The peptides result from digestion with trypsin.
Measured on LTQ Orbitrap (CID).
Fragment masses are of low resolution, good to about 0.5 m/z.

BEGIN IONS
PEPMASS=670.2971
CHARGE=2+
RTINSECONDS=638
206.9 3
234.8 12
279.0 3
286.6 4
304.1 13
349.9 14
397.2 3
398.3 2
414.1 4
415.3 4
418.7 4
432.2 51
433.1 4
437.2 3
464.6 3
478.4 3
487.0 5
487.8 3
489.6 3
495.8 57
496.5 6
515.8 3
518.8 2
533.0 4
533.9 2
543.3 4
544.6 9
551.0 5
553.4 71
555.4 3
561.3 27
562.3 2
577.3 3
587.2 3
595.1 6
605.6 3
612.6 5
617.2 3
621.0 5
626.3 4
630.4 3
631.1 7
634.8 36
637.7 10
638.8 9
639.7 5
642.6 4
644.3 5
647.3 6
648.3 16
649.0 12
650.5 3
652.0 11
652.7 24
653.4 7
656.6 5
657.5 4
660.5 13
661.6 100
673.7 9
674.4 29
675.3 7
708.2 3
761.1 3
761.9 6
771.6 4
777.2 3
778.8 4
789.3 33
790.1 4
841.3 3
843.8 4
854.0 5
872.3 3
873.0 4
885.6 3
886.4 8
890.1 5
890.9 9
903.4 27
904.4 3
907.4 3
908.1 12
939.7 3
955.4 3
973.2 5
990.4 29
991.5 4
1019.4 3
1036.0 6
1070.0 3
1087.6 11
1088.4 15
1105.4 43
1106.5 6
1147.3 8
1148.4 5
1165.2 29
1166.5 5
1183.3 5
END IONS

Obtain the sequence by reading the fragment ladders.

The precursor at m/z 670.2971, charge 2+, has a neutral mass of 1338.580 Da.

The y-ion series, read from the C-terminus, with a start of 19.018 (water plus a proton):
y2 304.1: +285.1 = a gap (could be E + R, or V + W, in either order)
y3 432.2: +128.1 = K/Q
y4 561.3: +129.1 = E
y5 674.4: +113.1 = L/I
y6 789.3: +114.9 = D
y7 903.4: +114.1 = N
y8 990.4: +87.0 = S
y9 1105.4: +115.0 = D
Gap from the last y ion to MH+: 234.2 = a gap (could be A + Y, or F + S, or H + P, or M(+15.99) + S, in either order)

b series, reading in from the N-terminus, initial value a proton (1.007):
b2 234.8: +233.8 = a gap (could be A + Y, or F + S, or H + P, or M(+15.99) + S, in either order)
b3 349.9: +115.1 = D
b4 437.2: +87.3 = S
b5 551.0: +113.8 = N
b? 908.1: +357.1 = an unassigned stretch
b? 1165.2: +257.1 = a gap (could be A + W, or C(+57.02) + P, or E + K/Q, or R + T, in either order)
The whole peptide (MH+ - H2O) lies 156.4 above the last b ion, matching R

Across the two ladders, b 1165.2 to the complement of y 304.1: 128.7 = E

These steps get as far as [233.8 Da]DSNDLE(K/Q)ER, leaving the gaps open. Mass does not tell L from I, so L stands for either.

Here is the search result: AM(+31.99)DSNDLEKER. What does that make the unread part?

233.8: AM(+31.99), 234.067 by calculation
Total: 1338.572 Da calculated, 1338.580 Da from the precursor.

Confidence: 90%
Peak labels: b(2) at 234.8 | y(2) at 304.1 | b(3) at 349.9 | y(3) at 432.2 | y(3) 13C at 433.1 | b(4) at 437.2 | y(8)^2 at 495.8 | b(5)-H2O at 533.0 | b(5) at 551.0 | y(9)^2 at 553.4 | y(4) at 561.3 | y(4) 13C at 562.3 | y(10)^2 at 634.8 | b(6)-H2O at 648.3 | b(6)-NH3 at 649.0 | prec-H2O^2 at 661.6 | y(5) at 674.4 | y(5) 13C at 675.3 | b(7)-H2O at 761.1 | y(6) at 789.3 | y(7)-NH3 at 886.4 | y(7) at 903.4 | y(7) 13C at 904.4 | b(8) at 908.1 | y(8) at 990.4 | y(8) 13C at 991.5 | y(9)-NH3 at 1088.4 | y(9) at 1105.4 | y(9) 13C at 1106.5 | b(10)-H2O at 1147.3 | b(10) at 1165.2